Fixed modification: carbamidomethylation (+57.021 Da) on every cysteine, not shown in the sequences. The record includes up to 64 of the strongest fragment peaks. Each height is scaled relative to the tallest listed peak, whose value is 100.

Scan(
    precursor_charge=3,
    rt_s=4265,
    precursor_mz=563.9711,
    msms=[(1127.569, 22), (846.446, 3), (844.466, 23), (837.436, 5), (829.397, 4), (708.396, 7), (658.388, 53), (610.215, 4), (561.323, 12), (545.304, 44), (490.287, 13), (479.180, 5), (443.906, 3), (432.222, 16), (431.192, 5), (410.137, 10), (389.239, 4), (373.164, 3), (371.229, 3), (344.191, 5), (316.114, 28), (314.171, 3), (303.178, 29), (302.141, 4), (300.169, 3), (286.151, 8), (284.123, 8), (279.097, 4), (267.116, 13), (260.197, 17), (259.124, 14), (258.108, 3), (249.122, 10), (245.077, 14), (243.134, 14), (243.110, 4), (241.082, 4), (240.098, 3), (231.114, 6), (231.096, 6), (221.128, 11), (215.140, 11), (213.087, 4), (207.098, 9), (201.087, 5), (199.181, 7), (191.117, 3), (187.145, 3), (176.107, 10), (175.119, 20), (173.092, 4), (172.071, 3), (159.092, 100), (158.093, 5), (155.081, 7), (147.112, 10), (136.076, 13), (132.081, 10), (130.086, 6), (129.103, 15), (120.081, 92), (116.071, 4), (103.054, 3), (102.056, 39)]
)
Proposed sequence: FTIEAGNLWLIEQR
Probability: 0.99
Calculated monoisotopic mass: 1688.8886 Da | Mass error: +1.7 ppm | Precursor neutral mass: 1688.891 Da
Annotation: immonium W = 159.09, immonium F = 120.08, y5 = 658.39, y4 = 545.30, immonium E = 102.06, y2 = 303.18, y6 = 844.47, y1 = 175.12, y3 = 432.22, int. IE = 243.13, a2 = 221.13, int. TI = 215.14, b2 = 249.12, y2-17 = 286.15, b2-18 = 231.11, y1-17 = 158.09, int. EA = 201.09, int. AGN = 243.11, int. EA-28 = 173.09, int. EQ-18 = 240.10, int. IEA = 314.17, int. EQ = 258.11, int. TI-28 = 187.15, int. LW = 300.17, int. GN = 172.07

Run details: Conditions of this sample: material: cell pellet. Digestion of the proteins employed trypsin. The instrument used was Q Exactive.